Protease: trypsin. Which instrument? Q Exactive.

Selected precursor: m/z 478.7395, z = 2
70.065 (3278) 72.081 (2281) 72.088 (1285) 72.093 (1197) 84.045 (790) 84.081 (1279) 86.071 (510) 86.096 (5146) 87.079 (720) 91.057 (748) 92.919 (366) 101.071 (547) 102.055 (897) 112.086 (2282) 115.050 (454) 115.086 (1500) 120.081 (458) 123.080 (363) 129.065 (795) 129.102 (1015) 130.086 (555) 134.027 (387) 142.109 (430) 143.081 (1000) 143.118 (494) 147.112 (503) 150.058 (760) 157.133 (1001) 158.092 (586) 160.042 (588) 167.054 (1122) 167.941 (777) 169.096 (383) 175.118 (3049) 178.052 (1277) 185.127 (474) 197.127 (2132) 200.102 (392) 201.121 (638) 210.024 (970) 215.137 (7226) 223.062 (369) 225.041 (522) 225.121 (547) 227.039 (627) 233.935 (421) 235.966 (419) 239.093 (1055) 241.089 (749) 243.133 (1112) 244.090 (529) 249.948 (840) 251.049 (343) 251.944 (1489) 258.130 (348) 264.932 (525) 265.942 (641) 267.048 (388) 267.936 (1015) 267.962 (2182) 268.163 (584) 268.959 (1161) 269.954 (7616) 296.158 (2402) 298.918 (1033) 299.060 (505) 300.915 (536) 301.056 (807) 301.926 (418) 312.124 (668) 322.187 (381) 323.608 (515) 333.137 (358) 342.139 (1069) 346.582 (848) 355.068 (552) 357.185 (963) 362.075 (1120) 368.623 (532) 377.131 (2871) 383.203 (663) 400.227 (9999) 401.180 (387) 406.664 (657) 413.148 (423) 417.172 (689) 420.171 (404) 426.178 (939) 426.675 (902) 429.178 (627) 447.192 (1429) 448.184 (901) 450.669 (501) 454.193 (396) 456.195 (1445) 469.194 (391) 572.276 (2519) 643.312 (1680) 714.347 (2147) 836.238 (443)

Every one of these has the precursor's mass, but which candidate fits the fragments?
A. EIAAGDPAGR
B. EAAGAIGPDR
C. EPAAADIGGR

The answer is A.

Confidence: confident
Fragment annotation: 70.065 [immonium P], 84.045 [immonium E-H2O], 86.096 [immonium L/I], 102.055 [a1], 112.086 [immonium R-NH3], 158.092 [y1-NH3], 175.118 [y1], 200.102 [internal-AAG], 215.137 [a2], 225.121 [b2-H2O], 243.133 [b2], 244.090 [internal-AGD], 258.130 [y5 2+], 296.158 [b3-H2O], 383.203 [y4-NH3], 400.227 [y4], 572.276 [y6], 643.312 [y7], 714.347 [y8]